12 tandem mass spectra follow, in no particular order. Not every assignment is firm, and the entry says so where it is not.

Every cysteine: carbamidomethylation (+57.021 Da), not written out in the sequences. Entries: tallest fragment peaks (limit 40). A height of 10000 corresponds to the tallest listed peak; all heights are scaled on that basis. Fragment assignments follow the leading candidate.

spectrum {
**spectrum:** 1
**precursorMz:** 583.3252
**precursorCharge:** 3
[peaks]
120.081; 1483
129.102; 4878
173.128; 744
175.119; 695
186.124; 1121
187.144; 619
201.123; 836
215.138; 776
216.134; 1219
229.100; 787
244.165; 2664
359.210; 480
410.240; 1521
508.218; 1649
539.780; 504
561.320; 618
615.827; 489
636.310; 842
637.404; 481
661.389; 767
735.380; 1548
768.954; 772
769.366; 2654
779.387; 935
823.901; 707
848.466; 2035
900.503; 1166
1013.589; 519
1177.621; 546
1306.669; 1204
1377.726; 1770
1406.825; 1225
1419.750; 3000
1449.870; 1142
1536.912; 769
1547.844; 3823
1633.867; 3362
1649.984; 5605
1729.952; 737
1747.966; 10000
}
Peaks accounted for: y2 +PK 244.165; y4 +PS(ph) 508.218; y5 +K 636.310; y6 +V 735.380; y7 +I 848.466; y9(2+) +TE 539.780; y10 +V 1177.621; y11 +E 1306.669; y12 +L 1419.750; y13 +K 1547.844; b2 +IS 201.123; b8 900.503; b9 +I 1013.589; y1-18 129.102; y4-98 410.240; y6-98 637.404; y12-98(2+) 661.389; y13-98 1449.870; y14-98 1536.912; y14-98(2+) 768.954; b13-98 1406.825; a2 173.128; p 1747.966; internal-SK 216.134
Assignment: ISKLEVTEIVKPS(ph)PK
Confidence: 0.98
Bonds covered: 10 of 14; Measured neutral mass: 1746.954 Da; Order not fixed by the main ion series: I1-S2, T7-E8, P12-S13, P14-K15

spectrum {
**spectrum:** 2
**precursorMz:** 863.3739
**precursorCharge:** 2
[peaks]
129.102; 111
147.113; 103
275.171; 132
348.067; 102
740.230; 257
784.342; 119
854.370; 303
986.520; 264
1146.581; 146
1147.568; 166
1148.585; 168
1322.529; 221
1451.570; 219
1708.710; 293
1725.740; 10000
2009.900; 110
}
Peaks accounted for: y1 +K 147.113; y2 +Q 275.171; y9 986.520; y14(2+) 784.342; b7 740.230; b13 1322.529; b14 +E 1451.570; y1-18 129.102; p-18(2+) 854.370; p 1725.740
Assignment: SAGEEEDGPVLTDEQK with a sodium ion in place of a proton (+21.982 Da) (unlocalised)
Confidence: 0.40
Measured neutral mass: 1724.733 Da

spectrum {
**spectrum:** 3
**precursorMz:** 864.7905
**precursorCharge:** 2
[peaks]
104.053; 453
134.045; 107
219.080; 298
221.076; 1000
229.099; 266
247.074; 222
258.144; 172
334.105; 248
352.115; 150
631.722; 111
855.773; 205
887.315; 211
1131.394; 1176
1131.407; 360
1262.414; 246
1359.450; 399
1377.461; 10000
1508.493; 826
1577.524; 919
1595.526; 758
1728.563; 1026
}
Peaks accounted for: y1 +D 134.045; y2 +S 221.076; y3 +M 352.115; b8 887.315; b10 +ED 1131.394; b11 +M 1262.414; b11(2+) 631.722; b12 +D 1377.461; b13 +M 1508.493; b14 +S 1595.526; y3-18 334.105; b12-18 1359.450; b14-18 1577.524; p-18(2+) 855.773; p 1728.563; internal-MS 219.080; internal-DM 247.074; M immonium 104.053
Assignment: VN(-nh3)GDDHHEEDMDMSD
Confidence: 0.35
Measured neutral mass: 1727.566 Da

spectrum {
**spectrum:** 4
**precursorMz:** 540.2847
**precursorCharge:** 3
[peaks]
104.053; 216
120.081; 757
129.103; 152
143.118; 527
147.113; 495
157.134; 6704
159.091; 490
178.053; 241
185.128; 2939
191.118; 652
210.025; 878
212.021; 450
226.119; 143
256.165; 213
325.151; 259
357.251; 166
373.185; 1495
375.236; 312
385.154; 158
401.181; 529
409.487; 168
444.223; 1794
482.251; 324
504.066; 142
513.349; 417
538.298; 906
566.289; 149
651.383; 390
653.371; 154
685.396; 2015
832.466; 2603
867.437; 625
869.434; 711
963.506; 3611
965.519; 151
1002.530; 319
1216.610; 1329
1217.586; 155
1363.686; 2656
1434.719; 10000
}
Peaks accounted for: y1 +K 147.113; y3 +PL 357.251; y4 +R 513.349; y6 +GD 685.396; y7 +F 832.466; y8 +M 963.506; y8(2+) 482.251; y11 +N(-nh3)GV 1216.610; y12 +F 1363.686; y13 +A 1434.719; b2 +AL 185.128; b3 +A 256.165; y1-18 129.103; a2 157.134; internal-N(-nh3)GVM 385.154; internal-FN(-nh3)GV 401.181; M immonium 104.053; F immonium 120.081
Assignment: ALAFN(-nh3)GVMFGDRPLK
Confidence: 0.70
Measured neutral mass: 1617.832 Da

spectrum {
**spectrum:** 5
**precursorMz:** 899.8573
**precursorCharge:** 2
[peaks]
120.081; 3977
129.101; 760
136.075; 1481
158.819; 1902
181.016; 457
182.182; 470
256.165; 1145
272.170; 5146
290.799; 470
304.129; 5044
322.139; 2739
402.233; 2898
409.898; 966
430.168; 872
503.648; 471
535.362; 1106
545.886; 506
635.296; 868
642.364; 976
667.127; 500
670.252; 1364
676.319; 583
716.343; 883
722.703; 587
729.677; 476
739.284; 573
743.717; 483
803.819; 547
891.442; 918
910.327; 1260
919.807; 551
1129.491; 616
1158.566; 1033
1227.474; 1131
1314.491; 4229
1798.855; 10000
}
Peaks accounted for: y2 +PR 272.170; y6 670.252; y11 1227.474; y12 +S 1314.491; y13(2+) +Y 739.284; b3 +SSF 322.139; y8-17 910.327; y11-98 1129.491; y14-18(2+) 803.819; b3-18 304.129; F immonium 120.081; Y immonium 136.075
Assignment: SSFYSGGWQEGSSS(ph)PR
Confidence: 0.80
Measured neutral mass: 1797.700 Da

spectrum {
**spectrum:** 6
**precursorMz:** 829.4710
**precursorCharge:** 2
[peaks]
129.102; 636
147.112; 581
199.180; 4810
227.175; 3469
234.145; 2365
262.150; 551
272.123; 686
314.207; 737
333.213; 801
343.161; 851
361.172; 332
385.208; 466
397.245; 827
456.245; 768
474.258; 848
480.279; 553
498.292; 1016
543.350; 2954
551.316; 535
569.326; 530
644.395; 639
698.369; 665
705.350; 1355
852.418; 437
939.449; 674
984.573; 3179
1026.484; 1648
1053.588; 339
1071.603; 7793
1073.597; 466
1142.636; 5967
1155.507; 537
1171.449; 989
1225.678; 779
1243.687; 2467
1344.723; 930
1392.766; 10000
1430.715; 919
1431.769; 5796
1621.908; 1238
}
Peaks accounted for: y1 +K 147.112; y2 +S 234.145; y3 +V 333.213; y5 +PI 543.350; y6 +T 644.395; y9 +KTE(-h2o) 984.573; y10 +S 1071.603; y11 +A 1142.636; y12 +T 1243.687; y14 +ST 1431.769; b2 +II 227.175; b3 +S 314.207; y1-18 129.102; y10-18 1053.588; y12-18 1225.678; b4-18 397.245; b5-18 498.292; b6-18 569.326; a2 199.180; internal-STTA 361.172
Assignment: IISTTASKTE(-h2o)TPIVSK
Confidence: 0.60
Could also be: IISTTASKT(-h2o)ETPIVSK (0.20)
Measured neutral mass: 1656.927 Da

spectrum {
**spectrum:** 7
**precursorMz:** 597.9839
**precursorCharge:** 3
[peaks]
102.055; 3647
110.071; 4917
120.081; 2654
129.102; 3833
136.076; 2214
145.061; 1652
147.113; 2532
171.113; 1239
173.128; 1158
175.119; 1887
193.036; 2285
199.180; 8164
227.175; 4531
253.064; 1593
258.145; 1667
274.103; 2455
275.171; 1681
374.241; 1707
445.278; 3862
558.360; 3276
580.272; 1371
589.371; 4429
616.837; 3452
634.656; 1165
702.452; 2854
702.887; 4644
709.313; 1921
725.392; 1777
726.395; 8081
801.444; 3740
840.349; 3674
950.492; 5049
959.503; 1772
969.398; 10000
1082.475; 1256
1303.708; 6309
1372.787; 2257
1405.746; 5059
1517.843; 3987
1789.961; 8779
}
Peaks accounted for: y1 +R 175.119; y11(2+) 616.837; y12 +A 1303.708; y13(2+) +T 702.887; y14 +L 1517.843; b2 +SG 145.061; b3 +E 274.103; E immonium 102.055; F immonium 120.081
Assignment: SGELTALEFSASPGLRR at M+1
Confidence: 0.90
Bonds covered: 6 of 16; Measured neutral mass: 1790.930 Da (M+1 peak); Order not fixed by the main ion series: S1-G2, L7-R16

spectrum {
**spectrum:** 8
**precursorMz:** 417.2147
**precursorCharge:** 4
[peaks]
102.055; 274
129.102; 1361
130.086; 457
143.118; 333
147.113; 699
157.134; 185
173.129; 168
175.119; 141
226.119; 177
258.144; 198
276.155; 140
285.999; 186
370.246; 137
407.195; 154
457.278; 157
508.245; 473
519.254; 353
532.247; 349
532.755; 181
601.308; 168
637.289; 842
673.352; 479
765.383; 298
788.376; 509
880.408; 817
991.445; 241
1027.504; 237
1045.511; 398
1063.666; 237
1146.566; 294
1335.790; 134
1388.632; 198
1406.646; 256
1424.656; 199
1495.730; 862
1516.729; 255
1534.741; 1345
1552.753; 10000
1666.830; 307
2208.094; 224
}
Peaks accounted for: y1 +K 147.113; y2 +E 276.155; y3 +M 407.195; y4 +T 508.245; y5 +E 637.289; y6 +K 765.383; y7 +D 880.408; y13 1495.730; y14 +G 1552.753; b4 370.246; y1-18 129.102; y1-17 130.086; y2-18 258.144; y8-18 991.445; y14-18 1534.741; a2 143.118; E immonium 102.055
Assignment: LGGK(me)LSSEDKETMEK
Confidence: 0.85
Bonds covered: 10 of 14; Measured neutral mass: 1664.830 Da; Order not fixed by the main ion series: G3-K4, L5-E8

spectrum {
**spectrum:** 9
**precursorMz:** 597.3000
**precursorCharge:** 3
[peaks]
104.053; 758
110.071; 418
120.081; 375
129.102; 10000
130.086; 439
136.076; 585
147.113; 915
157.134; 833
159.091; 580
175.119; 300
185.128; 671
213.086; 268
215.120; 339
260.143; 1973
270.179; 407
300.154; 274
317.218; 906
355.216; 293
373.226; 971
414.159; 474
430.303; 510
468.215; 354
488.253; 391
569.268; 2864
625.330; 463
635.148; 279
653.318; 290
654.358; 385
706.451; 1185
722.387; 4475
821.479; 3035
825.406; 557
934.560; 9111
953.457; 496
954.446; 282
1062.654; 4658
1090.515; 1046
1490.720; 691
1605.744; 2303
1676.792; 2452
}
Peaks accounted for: y1 +K 147.113; y5 625.330; y6 +P 722.387; y14 1676.792; b5 654.358; b8 +PN(deam)S 953.457; y1-18 129.102; y1-17 130.086; F immonium 120.081; W immonium 159.091
Assignment: LKEPWPN(deam)SDPPFSFK
Confidence: 0.70
Measured neutral mass: 1788.878 Da

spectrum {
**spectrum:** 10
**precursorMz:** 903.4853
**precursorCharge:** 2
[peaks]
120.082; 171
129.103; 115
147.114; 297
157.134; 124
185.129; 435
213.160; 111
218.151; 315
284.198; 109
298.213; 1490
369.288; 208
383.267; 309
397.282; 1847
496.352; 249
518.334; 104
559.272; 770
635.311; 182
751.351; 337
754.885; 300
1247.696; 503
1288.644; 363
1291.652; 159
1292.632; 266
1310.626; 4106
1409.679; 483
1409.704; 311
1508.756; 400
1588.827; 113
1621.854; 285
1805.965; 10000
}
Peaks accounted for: y1 +K 147.114; y2 +A 218.151; y5 +PDE 559.272; y12 1310.626; y13 +V 1409.704; y14 +V 1508.756; y14(2+) 754.885; y15 +I 1621.854; b2 +AL 185.129; b3 +I 298.213; b4 +V 397.282; b5 +V 496.352; b12 1247.696; b15 +PDE 1588.827; y1-18 129.103; a2 157.134; a4 369.288; p 1805.965; internal-IV 213.160
Assignment: ALIVVPYAEGVIPDEAK, carrying a sodium ion in place of a proton (+21.982 Da) at an undetermined site
Confidence: 0.40
Measured neutral mass: 1804.956 Da

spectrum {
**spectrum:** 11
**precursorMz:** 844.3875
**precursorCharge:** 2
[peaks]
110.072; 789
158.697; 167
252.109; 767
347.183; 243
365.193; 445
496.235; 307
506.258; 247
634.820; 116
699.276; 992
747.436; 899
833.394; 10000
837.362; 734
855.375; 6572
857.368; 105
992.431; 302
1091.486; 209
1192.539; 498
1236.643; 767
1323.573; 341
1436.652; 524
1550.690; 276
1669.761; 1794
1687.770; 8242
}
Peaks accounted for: y5 506.258; y9 992.431; y10 +V 1091.486; y11 +T 1192.539; y12 +M 1323.573; y13 +L 1436.652; y14 +N 1550.690; b2 +HN 252.109; b3 +L 365.193; b4 +M 496.235; b3-18 347.183; p 1687.770; H immonium 110.072
Assignment: HNLMTVEQNN(deam)GSSQK
Confidence: 0.70
Could also be: HNLMTVEQN(deam)NGSSQK (0.10); HNLMTVEQ(deam)NNGSSQK (0.10)
Measured neutral mass: 1686.760 Da

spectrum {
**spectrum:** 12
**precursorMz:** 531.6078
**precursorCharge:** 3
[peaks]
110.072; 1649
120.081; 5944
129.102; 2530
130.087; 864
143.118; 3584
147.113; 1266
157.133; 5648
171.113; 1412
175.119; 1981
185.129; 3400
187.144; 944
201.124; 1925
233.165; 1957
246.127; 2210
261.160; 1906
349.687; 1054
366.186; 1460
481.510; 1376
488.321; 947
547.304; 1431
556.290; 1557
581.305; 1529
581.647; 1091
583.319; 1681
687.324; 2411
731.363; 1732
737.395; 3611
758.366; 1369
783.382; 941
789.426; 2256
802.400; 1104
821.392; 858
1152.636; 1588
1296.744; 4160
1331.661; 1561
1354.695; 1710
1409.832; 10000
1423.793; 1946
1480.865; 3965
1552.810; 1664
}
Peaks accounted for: y1 +R 175.119; y4 +SFF 556.290; y5 +M 687.324; y6 +A 758.366; b5 583.319; b7 +PG 737.395; a2 187.144; F immonium 120.081
Assignment: TLRPDPGPAMSFFR at M+1
Confidence: 0.90
Bonds covered: 6 of 13; Measured neutral mass: 1591.802 Da (M+1 peak); Order not fixed by the main ion series: T1-D5, P6-G7, S11-F13

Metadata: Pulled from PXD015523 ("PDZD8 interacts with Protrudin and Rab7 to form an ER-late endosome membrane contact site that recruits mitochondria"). Biological source: Homo sapiens. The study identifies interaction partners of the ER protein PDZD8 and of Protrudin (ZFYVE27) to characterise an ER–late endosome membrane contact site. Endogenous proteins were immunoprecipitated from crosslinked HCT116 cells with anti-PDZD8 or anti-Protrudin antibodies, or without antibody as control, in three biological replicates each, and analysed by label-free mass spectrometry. Proteins were proteolysed with trypsin. Spectra were acquired on Q Exactive Plus. Charge deconvolution was applied to those fragments whose charge was readable.